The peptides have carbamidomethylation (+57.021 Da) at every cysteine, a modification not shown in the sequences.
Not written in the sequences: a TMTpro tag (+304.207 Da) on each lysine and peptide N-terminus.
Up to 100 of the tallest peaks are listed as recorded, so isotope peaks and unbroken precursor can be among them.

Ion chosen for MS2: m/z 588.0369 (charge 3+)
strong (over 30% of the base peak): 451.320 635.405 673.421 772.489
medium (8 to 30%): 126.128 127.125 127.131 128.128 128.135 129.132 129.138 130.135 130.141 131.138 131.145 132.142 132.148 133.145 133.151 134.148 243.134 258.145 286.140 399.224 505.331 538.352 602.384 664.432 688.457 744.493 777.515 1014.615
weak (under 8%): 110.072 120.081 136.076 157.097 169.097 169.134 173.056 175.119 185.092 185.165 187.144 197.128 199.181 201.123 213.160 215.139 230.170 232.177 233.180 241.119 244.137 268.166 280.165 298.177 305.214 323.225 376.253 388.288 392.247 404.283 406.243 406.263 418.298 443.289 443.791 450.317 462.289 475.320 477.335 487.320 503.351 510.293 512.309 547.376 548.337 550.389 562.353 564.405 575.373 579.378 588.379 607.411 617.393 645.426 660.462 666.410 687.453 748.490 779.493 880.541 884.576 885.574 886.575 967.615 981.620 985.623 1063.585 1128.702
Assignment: SLPAVLEIPSK [0.99]
Molecular formula: C69[13C]14H142N14[15N]4O22
Explained intensity: 77%
Bonds covered: 10 of 10
Organism: Python bivittatus
Neutral mass: 1761.089 Da
Residues whose order the peaks leave open: none
Annotated peaks:
  635.405 y3
  772.489 b5
  673.421 b4
  451.320 y1
  538.352 y2
  505.331 b2
  133.151 reporter
  131.138 reporter
  127.125 reporter
  132.148 reporter
  1014.615 b7
  132.142 reporter
  134.148 reporter
  133.145 reporter
  129.138 reporter
  131.145 reporter
  128.128 reporter
  128.135 reporter
  129.132 reporter
  127.131 reporter
  130.135 reporter
  130.141 reporter
  126.128 reporter
  744.493 a5
  602.384 b3
  243.134 internal LE
  305.214 intact tag
  392.247 b1
  886.575 b6 isotope
  885.574 b6
  215.139 internal LE-CO
  748.490 y4
  280.165 internal IPS-H2O
  617.393 y3-H2O
  645.426 a4
  487.320 b2-H2O
  213.160 internal VL
  157.097 internal PS-CO
  244.137 internal LE isotope
  298.177 internal IPS
  477.335 a2
  268.166 internal PAV
  169.097 internal PA
  185.165 internal VL-CO
  510.293 internal PAVLE
  185.092 internal PS

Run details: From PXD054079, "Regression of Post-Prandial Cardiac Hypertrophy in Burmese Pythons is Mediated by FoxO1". organism=Python bivittatus. Sample details: material: heart ventricle tissue; mixed: pooled feeding timepoints (TMT multiplex). The digestion used trypsin. MS/MS acquired on Q Exactive HF-X. These are deconvoluted peaks, so an ion of higher charge, the precursor included, can appear at its 1+ m/z.